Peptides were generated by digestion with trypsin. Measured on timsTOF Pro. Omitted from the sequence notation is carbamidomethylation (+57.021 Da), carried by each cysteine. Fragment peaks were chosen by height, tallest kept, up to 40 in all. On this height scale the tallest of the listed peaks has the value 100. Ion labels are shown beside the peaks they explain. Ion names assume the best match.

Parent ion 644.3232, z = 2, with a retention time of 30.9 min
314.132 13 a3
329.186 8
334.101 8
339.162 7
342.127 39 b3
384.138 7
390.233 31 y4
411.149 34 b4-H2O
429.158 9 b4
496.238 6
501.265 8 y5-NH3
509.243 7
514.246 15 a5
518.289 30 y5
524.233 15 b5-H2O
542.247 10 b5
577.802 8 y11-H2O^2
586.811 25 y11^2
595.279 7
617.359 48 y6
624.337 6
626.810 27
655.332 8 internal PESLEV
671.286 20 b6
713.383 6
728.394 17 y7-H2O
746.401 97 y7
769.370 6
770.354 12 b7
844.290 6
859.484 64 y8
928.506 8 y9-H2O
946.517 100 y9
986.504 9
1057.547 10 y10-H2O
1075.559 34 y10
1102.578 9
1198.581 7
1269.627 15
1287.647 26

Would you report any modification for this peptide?
No, nothing to report.

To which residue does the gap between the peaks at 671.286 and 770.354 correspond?
The two peaks differ by 99.068; this matches valine (V), residue mass 99.068.

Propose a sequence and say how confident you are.
DPESLEVQTAAK (prob. 0.99)